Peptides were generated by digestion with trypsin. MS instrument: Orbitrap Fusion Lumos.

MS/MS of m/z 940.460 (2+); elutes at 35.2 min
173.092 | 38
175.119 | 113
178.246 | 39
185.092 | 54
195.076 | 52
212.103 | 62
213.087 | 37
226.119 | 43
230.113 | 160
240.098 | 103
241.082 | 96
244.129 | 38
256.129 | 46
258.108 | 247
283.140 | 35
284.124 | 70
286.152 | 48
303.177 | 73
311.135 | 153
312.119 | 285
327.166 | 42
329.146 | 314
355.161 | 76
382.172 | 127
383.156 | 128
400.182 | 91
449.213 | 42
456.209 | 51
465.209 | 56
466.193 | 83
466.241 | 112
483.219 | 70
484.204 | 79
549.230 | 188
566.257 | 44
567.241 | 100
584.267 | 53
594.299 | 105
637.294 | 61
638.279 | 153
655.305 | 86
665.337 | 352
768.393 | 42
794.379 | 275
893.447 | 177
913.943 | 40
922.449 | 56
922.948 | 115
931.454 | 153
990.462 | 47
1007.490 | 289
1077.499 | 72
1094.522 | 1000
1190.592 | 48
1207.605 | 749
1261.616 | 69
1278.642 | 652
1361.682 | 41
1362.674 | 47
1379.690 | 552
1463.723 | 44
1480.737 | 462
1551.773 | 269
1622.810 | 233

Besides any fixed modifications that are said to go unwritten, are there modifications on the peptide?
No, none to report.

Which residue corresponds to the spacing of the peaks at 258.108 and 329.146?
For a gap of 71.038, the match is alanine (A), with residue mass 71.037.

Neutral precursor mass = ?
In daltons, 1878.905, from (m/z − 1.00728) × 2.

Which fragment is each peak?
int AT 173.092; y1 175.119; int AAT-H2O 226.119; a2 230.113; b2-H2O 240.098; b2-NH3 241.082; int AAT 244.129; b2 258.108; y2-NH3 286.152; y2 303.177; b3-H2O 311.135; b3-NH3 312.119; b3 329.146; b4-H2O 382.172; b4-NH3 383.156; b4 400.182; y3-NH3 449.213; y3 466.241; b5-H2O 483.219; b5-NH3 484.204; b6-H2O 584.267; y4 594.299; b7-H2O 655.305; y5 665.337; b8-H2O 768.393; y6 794.379; y7 893.447; p-H2O^2 931.454; y8-NH3 990.462; y8 1007.490; y9-NH3 1077.499; y9 1094.522; y10 1207.605; y11-NH3 1261.616; y11 1278.642; y12-H2O 1361.682; y12-NH3 1362.674; y12 1379.690; y13-NH3 1463.723; y13 1480.737; y14 1551.773; y15 1622.810

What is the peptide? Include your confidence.
QEAATTALSNVEAQYQR - very strong

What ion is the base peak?
The annotation at m/z 1094.522 is y9, which stands for the last 9 residues (SNVEAQYQR), charge 1+.

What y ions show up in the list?
y1, y2, y3, y4, y5, y6, y7, y8, y9, y10, y11, y12, y13, y14 and y15.